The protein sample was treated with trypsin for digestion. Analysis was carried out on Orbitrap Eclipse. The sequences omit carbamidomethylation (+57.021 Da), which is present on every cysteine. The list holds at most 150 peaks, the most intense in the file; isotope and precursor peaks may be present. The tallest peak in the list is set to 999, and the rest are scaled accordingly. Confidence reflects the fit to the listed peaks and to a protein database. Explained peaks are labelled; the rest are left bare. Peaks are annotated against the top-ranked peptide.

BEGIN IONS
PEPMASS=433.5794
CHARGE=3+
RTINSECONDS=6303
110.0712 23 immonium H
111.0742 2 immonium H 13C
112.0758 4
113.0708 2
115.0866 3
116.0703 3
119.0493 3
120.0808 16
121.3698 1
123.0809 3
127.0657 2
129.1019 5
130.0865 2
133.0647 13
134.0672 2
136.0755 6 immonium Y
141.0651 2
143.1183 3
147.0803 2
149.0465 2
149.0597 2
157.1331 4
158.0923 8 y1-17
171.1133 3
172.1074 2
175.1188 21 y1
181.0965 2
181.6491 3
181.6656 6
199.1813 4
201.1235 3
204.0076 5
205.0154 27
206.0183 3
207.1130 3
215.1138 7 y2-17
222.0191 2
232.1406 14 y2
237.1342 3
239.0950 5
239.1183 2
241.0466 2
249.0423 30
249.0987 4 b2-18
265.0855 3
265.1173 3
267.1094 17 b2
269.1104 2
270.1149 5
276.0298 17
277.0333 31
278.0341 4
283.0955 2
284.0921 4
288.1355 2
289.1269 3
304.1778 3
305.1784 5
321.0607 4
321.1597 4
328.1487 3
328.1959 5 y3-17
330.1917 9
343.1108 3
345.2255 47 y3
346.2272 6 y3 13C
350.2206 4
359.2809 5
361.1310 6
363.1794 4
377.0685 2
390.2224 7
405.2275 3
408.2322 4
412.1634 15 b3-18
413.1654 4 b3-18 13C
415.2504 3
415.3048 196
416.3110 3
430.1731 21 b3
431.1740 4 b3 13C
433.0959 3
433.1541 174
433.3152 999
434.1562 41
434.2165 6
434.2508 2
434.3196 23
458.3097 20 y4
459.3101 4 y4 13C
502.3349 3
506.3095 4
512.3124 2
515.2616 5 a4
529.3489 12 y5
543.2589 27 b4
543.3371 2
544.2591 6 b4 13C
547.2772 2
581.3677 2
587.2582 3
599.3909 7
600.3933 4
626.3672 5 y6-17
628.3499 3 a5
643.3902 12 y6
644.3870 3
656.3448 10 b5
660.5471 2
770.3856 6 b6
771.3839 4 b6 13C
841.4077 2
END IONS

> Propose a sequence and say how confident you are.
HEYLLNALIGR [99%]